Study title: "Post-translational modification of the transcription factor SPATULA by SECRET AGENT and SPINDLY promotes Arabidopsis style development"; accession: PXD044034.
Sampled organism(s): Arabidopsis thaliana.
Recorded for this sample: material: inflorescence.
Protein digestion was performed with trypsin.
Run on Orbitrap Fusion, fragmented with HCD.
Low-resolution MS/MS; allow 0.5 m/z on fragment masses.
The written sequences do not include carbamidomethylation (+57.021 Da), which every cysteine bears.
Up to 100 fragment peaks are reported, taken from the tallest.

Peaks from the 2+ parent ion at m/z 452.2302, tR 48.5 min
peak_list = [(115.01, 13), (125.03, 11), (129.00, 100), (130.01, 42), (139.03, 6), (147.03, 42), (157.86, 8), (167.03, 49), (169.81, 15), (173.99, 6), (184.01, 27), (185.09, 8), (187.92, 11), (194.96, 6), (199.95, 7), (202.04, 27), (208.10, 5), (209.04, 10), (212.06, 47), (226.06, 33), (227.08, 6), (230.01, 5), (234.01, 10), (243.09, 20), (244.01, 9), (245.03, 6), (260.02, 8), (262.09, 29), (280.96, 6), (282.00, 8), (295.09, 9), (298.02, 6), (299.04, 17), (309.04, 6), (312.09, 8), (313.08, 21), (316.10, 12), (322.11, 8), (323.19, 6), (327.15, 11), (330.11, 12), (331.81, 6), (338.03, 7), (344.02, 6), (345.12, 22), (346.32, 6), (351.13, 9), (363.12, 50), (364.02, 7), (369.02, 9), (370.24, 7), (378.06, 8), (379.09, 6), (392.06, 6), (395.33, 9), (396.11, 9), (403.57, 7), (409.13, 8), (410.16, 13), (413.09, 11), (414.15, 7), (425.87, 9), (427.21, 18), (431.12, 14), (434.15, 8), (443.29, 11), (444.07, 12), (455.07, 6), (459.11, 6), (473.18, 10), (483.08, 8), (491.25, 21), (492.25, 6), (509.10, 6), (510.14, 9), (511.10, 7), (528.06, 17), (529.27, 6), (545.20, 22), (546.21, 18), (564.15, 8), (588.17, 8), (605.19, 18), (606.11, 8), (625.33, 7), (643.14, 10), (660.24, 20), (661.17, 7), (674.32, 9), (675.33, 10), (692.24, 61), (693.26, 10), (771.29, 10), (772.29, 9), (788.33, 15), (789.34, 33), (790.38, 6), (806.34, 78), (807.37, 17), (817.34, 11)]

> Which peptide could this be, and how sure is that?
{"PNSNKTDK": "high, 99%"}

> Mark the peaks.
129.00 y1-H2O
806.34 y7
692.24 y6
363.12 y3
212.06 b2
147.03 y1
789.34 y7-NH3
262.09 y2
184.01 a2
345.12 y3-H2O
491.25 y4
605.19 y5
807.37 y7 iso1
299.04 b3
788.33 y7-H2O
443.29 p-H2O²⁺
413.09 b4
473.18 y4-H2O
693.26 y6 iso1
396.11 b4-NH3
674.32 y6-H2O
606.11 y5 iso1
282.00 b3-NH3
625.33 b6-NH3
364.02 y3 iso1
492.25 y4 iso1
194.96 b2-NH3
790.38 y7-NH3 iso1

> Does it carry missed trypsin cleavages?
1 missed, following K5.